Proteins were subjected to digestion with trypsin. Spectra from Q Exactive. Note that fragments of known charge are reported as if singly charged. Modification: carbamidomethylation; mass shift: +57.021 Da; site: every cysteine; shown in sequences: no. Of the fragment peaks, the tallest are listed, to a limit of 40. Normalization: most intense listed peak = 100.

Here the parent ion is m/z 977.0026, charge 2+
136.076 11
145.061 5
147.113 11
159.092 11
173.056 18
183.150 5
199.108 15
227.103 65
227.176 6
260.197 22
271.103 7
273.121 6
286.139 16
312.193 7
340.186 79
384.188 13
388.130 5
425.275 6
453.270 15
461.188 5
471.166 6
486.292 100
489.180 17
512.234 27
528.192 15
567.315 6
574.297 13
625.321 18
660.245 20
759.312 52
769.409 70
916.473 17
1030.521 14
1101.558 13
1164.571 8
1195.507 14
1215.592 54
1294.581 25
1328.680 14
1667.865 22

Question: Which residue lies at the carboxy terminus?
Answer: Lysine, written K.

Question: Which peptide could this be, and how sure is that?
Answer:
1. (+43.01)-ELPELINANFPADPEIK	highly likely

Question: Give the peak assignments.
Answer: 147.113 -> y1; 260.197 -> y2; 486.292 -> y4; 769.409 -> y7; 916.473 -> y8; 1030.521 -> y9; 1101.558 -> y10; 1215.592 -> y11; 1328.680 -> y12; 1667.865 -> y15; 173.056 -> b1; 286.139 -> b2; 512.234 -> b4; 625.321 -> b5; 145.061 -> a1; 199.108 -> int. PE-CO; 227.103 -> int. PE; 227.176 -> int. LI; 340.186 -> int. LPE; 453.270 -> int. LPEL; 567.315 -> int. PELIN

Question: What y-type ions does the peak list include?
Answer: y1, y2, y4, y7, y8, y9, y10, y11, y12 and y15.

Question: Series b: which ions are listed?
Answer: b1, b2, b4 and b5.

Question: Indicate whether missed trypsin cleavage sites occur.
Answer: Missed sites: 0.

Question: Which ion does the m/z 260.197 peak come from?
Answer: That's y2 at m/z 260.197, in other words the last 2 residues (IK), charge 1+.